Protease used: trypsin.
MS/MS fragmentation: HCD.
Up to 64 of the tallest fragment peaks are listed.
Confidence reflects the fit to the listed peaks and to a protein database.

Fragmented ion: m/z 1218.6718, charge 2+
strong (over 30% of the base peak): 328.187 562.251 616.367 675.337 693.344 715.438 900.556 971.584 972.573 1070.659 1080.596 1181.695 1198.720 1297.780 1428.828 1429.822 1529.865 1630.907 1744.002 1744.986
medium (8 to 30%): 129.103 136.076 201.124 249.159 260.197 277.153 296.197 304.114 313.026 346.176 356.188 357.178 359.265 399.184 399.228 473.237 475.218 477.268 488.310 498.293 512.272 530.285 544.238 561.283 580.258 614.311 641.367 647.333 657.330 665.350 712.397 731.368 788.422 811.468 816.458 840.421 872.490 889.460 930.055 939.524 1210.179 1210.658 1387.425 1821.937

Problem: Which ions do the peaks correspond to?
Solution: 260.197 y2; 359.265 y3; 488.310 y4; 616.367 y5; 715.438 y6; 900.556 y8; 971.584 y9; 1070.659 y10; 1198.720 y11; 1297.780 y12; 1428.828 y13; 1529.865 y14; 1630.907 y15; 1744.002 y16; 872.490 y16^2+; 972.573 y18^2+; 1080.596 y20^2+; 277.153 b2; 580.258 b5; 693.344 b6; 129.103 y1-H2O; 1181.695 y11-NH3; 346.176 b3-H2O; 475.218 b4-H2O; 562.251 b5-H2O; 675.337 b6-H2O; 788.422 b7-H2O; 889.460 b8-H2O; 249.159 a2; 665.350 a6; 1210.179 precursor-NH3^2+; 201.124 SI internal; 304.114 SES internal; 357.178 VQE internal; 136.076 immonium Y; 1429.822 y13 13C

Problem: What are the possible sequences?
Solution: LYSESILTTMVQVAGKVQEVLK
Estimated probability: 99%

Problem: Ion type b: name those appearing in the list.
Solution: b2, b5 and b6.

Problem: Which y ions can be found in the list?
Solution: y2, y3, y4, y5, y6, y8, y9, y10, y11, y12, y13, y14, y15, y16, y18 and y20.

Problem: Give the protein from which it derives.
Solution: Glucokinase regulatory protein (GCKR, Q14397), residues 74 to 95.

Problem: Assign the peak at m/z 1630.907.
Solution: The identity of the m/z 1630.907 peak is y15: the last 15 residues (TTMVQVAGKVQEVLK), charge 1+.